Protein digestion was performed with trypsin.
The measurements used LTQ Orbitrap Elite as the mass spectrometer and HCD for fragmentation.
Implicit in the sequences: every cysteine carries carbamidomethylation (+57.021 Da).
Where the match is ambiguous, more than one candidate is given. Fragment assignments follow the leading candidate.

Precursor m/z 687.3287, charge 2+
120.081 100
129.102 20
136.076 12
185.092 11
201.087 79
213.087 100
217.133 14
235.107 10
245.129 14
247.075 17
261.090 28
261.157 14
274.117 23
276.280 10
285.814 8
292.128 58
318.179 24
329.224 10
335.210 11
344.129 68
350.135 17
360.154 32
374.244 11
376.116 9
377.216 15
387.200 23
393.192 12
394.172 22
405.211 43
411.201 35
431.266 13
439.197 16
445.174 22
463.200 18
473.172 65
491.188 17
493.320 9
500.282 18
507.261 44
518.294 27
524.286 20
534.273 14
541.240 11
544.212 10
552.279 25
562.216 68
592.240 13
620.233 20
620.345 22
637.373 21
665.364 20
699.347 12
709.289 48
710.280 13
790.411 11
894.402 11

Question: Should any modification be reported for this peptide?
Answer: No.

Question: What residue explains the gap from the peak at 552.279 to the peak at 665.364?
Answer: gap=113.085; residue=leucine or isoleucine (L/I); residue mass=113.084

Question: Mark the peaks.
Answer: 350.135 is y3 +MEA; 562.216 is y5 +PD; 709.289 is y6 +F; 235.107 is b2 +FS; 292.128 is b3 +G; 439.197 is b4 +F; 552.279 is b5 +L; 665.364 is b6 +L; 201.087 is y2-H2O; 274.117 is b3-H2O; 534.273 is b5-H2O; 411.201 is a4; 524.286 is a5; 637.373 is a6; 318.179 is internal GFL; 344.129 is internal PDM; 360.154 is internal FPD; 374.244 is internal FLL; 376.116 is internal DME; 405.211 is internal SGFL; 431.266 is internal GFLL; 473.172 is internal PDME; 120.081 is imm F

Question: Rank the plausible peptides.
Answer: FSGFLLFPDMEA - 99%

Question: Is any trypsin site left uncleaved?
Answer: None present.

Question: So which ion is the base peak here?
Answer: At m/z 120.081 the ion is imm F, which denotes the immonium ion of phenylalanine.

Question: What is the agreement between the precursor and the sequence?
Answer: Computed m/z 687.3259, giving +4.0 ppm error.